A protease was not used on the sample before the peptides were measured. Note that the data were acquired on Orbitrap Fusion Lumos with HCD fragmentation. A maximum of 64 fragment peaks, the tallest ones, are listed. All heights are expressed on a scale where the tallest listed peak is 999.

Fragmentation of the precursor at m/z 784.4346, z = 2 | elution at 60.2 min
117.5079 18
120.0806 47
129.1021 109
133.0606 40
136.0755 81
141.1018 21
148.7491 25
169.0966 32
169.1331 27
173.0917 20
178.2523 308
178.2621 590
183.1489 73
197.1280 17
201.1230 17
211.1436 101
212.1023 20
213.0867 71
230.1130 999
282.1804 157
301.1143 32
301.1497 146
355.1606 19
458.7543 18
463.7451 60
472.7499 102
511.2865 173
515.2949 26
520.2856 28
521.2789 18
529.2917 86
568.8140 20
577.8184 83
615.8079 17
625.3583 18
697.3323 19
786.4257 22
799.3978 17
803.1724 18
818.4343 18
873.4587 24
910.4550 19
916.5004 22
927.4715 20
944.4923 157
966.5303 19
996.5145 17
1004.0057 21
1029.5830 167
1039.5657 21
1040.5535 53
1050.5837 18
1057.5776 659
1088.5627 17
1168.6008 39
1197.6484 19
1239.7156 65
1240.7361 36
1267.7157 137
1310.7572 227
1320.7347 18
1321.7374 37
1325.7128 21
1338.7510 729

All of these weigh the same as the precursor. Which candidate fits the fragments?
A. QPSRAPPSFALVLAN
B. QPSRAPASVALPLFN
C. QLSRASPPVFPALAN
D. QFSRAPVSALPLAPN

Best fit: D

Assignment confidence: 0.99
Fragment assignments:
| m/z | ion |
|---|---|
| 120.0806 | imm. F |
| 133.0606 | y1 |
| 141.1018 | AP-CO internal |
| 169.0966 | AP internal |
| 169.1331 | PV-CO internal |
| 183.1489 | LP-CO internal |
| 197.1280 | PV internal |
| 211.1436 | LP internal |
| 212.1023 | y2-H2O |
| 213.0867 | y2-NH3 |
| 230.1130 | y2 |
| 282.1804 | ALP internal |
| 301.1497 | y3 |
| 463.7451 | b9-H2O^2 |
| 472.7499 | b9^2 |
| 511.2865 | y5 |
| 520.2856 | b10-H2O^2 |
| 529.2917 | b10^2 |
| 568.8140 | b11-H2O^2 |
| 577.8184 | b11^2 |
| 625.3583 | b12-H2O^2 |
| 786.4257 | b7 |
| 873.4587 | b8 |
| 916.5004 | a9 |
| 927.4715 | b9-NH3 |
| 944.4923 | b9 |
| 1029.5830 | a10 |
| 1039.5657 | b10-H2O |
| 1040.5535 | b10-NH3 |
| 1057.5776 | b10 |
| 1239.7156 | a12 |
| 1267.7157 | b12 |
| 1310.7572 | a13 |
| 1320.7347 | b13-H2O |
| 1338.7510 | b13 |